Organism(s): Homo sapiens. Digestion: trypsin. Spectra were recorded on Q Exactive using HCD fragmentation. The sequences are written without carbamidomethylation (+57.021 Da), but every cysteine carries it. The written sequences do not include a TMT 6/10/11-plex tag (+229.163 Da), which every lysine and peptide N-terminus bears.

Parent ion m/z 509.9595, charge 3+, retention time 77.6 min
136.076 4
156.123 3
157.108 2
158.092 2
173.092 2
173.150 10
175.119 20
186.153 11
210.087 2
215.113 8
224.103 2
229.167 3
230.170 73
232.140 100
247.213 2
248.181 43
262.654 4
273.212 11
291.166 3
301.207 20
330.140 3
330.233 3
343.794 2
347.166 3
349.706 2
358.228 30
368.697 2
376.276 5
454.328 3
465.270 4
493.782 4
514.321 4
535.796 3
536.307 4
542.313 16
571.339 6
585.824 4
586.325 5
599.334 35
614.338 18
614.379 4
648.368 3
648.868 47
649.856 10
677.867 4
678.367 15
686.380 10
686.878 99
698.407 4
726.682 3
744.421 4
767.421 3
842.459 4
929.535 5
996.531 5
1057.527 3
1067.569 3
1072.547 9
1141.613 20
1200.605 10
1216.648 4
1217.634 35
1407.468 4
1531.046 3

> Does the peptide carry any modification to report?
Nope.

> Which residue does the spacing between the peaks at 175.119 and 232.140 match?
Spacing 57.021 -> glycine (G), residue mass 57.021.

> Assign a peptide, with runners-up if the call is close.
AGPSGPAGKDGR
Probability correct: 99%

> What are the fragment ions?
157.11  y1-18
158.09  y1-17
175.12  y1
215.11  y2-17
230.17  whole tag
232.14  y2
273.21  a1
301.21  b1
330.14  y3-17
330.23  a2
347.17  y3
358.23  b2
465.27  y7^2
493.78  y8^2
514.32  a4
542.31  b4
571.34  a5
585.82  y10^2
586.33  y10^2 iso1
599.33  b5
614.34  y11^2
648.87  b10^2
698.41  internal PAGKD
744.42  y5-17
767.42  b7
929.54  y7

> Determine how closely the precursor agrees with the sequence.
By calculation the m/z is 509.9596, which means an error of -0.3 ppm.

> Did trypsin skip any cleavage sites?
Yes: after K9 (1 in all).

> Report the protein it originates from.
Collagen alpha-2(I) chain (COL1A2, P08123), residues 1056 to 1067.